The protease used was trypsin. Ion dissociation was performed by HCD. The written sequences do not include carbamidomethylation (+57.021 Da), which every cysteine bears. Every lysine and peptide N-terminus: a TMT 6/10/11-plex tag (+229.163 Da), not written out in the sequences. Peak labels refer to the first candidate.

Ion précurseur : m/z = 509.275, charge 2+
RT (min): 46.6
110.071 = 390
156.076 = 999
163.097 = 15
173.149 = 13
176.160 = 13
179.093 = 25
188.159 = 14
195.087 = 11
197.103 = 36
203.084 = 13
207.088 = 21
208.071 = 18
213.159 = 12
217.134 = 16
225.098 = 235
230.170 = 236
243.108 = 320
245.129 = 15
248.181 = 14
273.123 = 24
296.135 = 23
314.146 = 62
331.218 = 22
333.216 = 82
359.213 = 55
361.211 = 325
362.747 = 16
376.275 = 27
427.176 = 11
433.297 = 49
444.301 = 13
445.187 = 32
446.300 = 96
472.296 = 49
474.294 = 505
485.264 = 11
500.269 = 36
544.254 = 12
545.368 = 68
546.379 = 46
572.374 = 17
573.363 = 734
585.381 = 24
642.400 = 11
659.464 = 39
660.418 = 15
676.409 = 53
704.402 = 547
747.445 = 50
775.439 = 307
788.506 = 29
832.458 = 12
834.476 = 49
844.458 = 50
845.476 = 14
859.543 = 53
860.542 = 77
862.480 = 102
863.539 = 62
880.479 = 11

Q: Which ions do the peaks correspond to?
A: 110.071 is immonium H; 156.076 is y1; 203.084 is int MA; 213.159 is int IV; 225.098 is y2-H2O; 230.170 is whole tag; 243.108 is y2; 296.135 is y3-H2O; 314.146 is y3; 333.216 is a1; 361.211 is b1; 427.176 is y4-H2O; 445.187 is y4; 446.300 is a2; 474.294 is b2; 500.269 is p-H2O^2; 544.254 is y5; 545.368 is a3; 573.363 is b3; 676.409 is a4; 704.402 is b4; 747.445 is a5; 775.439 is b5; 834.476 is a6; 844.458 is b6-H2O; 862.480 is b6

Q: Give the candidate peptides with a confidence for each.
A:
- MIVMASH (prob. 99%)

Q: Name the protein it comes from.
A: T-complex protein 1 subunit theta (CCT8, P50990, Homo sapiens), residues 85 to 91 (not unique: other genes encoding it, 2).

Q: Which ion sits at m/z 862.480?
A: The m/z 862.480 peak is b6, meaning the first 6 residues (MIVMAS), charge 1+.

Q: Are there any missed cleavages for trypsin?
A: No missed cleavages.